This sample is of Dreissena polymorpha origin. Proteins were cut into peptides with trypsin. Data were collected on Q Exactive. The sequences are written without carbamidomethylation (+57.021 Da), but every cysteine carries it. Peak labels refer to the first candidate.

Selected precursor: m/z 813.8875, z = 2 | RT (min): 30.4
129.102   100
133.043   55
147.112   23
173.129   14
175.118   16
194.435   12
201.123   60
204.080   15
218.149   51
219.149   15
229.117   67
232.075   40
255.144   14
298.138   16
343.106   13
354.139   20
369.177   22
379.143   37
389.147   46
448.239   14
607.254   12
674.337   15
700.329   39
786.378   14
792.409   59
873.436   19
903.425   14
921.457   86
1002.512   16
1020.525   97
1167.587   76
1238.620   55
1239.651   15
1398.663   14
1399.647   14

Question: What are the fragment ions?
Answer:
  147.112 y_1 +K
  218.149 y_2 +A
  448.239 y_4 +TE
  792.409 y_7 +SKE
  921.457 y_8 +E
  1020.525 y_9 +V
  1167.587 y_10 +F
  1238.620 y_11 +A
  1398.663 y_12 +C
  229.117 b_2 +VE
  389.147 b_3 +C
  607.254 b_5 +AF
  129.102 y_1-H2O
  1002.512 y_9-H2O
  201.123 a_2
  204.080 internal CA-CO
  232.075 internal CA
  379.143 internal CAF
  133.043 immonium C(cam)

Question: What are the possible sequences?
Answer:
* VECAFVESKETEAK, 99%

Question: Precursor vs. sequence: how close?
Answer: The error is -0.1 ppm, given a calculated m/z of 813.8876.

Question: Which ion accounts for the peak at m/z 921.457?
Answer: m/z 921.457, ion y_8, the last 8 residues (ESKETEAK), charge 1+.

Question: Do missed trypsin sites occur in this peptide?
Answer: The peptide has 1, after K9.